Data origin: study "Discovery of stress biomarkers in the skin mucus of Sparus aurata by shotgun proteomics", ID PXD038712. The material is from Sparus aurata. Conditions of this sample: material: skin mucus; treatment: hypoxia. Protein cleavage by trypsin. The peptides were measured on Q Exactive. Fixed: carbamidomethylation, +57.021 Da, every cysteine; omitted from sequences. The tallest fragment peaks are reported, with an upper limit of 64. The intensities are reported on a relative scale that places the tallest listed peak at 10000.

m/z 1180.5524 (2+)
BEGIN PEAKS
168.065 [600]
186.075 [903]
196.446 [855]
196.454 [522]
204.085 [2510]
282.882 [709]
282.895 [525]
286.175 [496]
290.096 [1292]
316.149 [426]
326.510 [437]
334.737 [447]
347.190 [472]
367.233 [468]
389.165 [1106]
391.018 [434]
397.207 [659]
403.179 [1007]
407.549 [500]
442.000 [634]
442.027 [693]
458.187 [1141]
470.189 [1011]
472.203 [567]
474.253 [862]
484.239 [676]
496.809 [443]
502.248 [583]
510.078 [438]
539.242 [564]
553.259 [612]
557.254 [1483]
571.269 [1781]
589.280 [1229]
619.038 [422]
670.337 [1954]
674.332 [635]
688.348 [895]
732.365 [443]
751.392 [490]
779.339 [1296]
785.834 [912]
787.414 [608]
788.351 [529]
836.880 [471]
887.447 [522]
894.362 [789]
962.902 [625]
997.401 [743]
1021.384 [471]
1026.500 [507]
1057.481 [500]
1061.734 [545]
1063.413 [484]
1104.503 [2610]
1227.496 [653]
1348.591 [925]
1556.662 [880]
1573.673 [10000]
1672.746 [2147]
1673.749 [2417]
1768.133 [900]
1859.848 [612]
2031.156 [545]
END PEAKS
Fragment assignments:
- 1573.673: y14
- 1104.503: y10
- 1673.749: y15 M+1
- 1672.746: y15
- 670.337: b7-18
- 571.269: b6-18
- 779.339: y7
- 290.096: SSD internal
- 589.280: b6
- 389.165: b4
- 470.189: PENE internal
- 403.179: SSDL internal
- 688.348: b7
- 1556.662: y14-17
- 474.253: a5
- 894.362: y8
- 484.239: b5-18
- 787.414: b8
- 502.248: b5
- 286.175: SVV internal
- 347.190: y3
- 836.880: y15^2
- 316.149: SDL internal
Proposed peptide: VSSDLSVVPENEPLDSDTEAEK
Confidence: 0.90
Modified residues: none | Elemental formula: C98H158N24O43 | Precursor error: -0.5 ppm | Bonds covered: 9 of 21 | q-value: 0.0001 | Source protein: Myosin IXB (MYO9B, A0A671YTT9) | Species: Sparus aurata | Neutral mass: 2359.090 Da